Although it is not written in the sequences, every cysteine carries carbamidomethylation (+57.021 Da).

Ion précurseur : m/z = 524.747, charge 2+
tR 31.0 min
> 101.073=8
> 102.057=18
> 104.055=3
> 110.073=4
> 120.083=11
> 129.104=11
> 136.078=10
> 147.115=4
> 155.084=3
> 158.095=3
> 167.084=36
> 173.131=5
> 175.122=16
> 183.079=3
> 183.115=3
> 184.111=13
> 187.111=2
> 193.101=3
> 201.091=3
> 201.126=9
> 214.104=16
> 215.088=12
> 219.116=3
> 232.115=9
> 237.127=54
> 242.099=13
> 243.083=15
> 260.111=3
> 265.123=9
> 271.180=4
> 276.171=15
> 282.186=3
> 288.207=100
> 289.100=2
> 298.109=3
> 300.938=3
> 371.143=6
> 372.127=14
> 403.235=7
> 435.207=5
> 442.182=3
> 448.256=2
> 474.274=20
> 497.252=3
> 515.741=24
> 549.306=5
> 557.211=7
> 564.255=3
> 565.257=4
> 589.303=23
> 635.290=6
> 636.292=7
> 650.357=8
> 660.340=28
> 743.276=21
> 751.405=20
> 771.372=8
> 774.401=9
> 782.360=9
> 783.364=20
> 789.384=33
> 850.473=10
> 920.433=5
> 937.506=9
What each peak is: [(175.122, "y1 +R"), (288.207, "y2 +I"), (403.235, "y3 +D"), (474.274, "y4 +A"), (589.303, "y5 +D"), (660.340, "y6 +A"), (789.384, "y7 +E"), (920.433, "y8 +M"), (260.111, "b2 +QM"), (158.095, "y1-17"), (271.180, "y2-17"), (771.372, "y7-18"), (242.099, "b2-18"), (243.083, "b2-17"), (371.143, "b3-18"), (372.127, "b3-17"), (442.182, "b4-18"), (557.211, "b5-18"), (743.276, "b7-18"), (101.073, "a1"), (232.115, "a2"), (515.741, "prec-18(2+)"), (183.079, "EA-18 internal"), (201.091, "EA internal"), (102.057, "immonium E"), (104.055, "immonium M")]
Top hit: QMEADADIR
Probability: 0.99
Chemical formula: C41H69N13O17S; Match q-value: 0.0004; Species: Carnobacterium divergens; Measured neutral mass: 1047.479 Da; Stretches of unproven order: none

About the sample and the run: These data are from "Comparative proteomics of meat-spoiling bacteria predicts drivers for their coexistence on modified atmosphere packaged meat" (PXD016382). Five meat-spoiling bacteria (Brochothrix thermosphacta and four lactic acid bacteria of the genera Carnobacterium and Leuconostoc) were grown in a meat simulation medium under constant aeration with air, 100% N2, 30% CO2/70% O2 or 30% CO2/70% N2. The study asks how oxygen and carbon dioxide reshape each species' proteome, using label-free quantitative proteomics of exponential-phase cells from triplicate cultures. Recorded for this sample: material: bacterial cells; medium: meat simulation medium; time: exponential growth phase. Peptides were generated by digestion with trypsin. Spectra from Q Exactive HF-X, fragmentation method HCD.